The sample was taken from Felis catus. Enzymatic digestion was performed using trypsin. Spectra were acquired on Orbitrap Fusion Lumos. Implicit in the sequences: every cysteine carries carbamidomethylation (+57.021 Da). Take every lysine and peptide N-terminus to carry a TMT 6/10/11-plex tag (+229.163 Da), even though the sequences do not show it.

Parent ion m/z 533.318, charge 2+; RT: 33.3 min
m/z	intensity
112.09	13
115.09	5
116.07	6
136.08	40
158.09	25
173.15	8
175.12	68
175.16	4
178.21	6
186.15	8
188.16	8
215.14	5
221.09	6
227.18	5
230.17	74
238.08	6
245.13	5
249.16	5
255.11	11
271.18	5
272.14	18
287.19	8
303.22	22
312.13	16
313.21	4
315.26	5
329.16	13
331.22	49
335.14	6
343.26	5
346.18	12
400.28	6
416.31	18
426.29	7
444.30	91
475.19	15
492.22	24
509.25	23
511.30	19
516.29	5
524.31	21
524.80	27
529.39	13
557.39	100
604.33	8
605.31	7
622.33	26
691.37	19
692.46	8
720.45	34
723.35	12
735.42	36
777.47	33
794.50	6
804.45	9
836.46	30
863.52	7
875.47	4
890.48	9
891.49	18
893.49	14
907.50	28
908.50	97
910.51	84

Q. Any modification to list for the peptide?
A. Nope.

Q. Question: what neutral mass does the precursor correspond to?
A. 1064.621 Da, where the mass equals 2 times (m/z − 1.00728).

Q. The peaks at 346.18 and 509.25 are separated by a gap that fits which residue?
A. Peak-to-peak difference 163.07; matches tyrosine (Y), residue mass 163.06.

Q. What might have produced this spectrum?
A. TIIYGNR 0.99

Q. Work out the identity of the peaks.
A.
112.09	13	imm R-NH3
115.09	5	?
116.07	6	?
136.08	40	imm Y
158.09	25	y1-NH3
173.15	8	?
175.12	68	y1
175.16	4	?
178.21	6	?
186.15	8	?
188.16	8	?
215.14	5	?
221.09	6	int YG
227.18	5	int II
230.17	74	cleaved tag
238.08	6	?
245.13	5	?
249.16	5	?
255.11	11	?
271.18	5	?
272.14	18	y2-NH3
287.19	8	?
303.22	22	a1
312.13	16	?
313.21	4	?
315.26	5	?
329.16	13	y3-NH3
331.22	49	b1
335.14	6	int YGN
343.26	5	?
346.18	12	y3
400.28	6	?
416.31	18	a2
426.29	7	b2-H2O
444.30	91	b2
475.19	15	?
492.22	24	y4-NH3
509.25	23	y4
511.30	19	?
516.29	5	?
524.31	21	p-H2O++
524.80	27	p-NH3++
529.39	13	a3
557.39	100	b3
604.33	8	?
605.31	7	y5-NH3
622.33	26	y5
691.37	19	?
692.46	8	a4
720.45	34	b4
723.35	12	?
735.42	36	y6
777.47	33	b5
794.50	6	?
804.45	9	?
836.46	30	?
863.52	7	?
875.47	4	?
890.48	9	?
891.49	18	?
893.49	14	?
907.50	28	?
908.50	97	?
910.51	84	?

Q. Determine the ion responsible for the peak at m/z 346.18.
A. At m/z 346.18: y3, corresponding to the last 3 residues (GNR), charge 1+.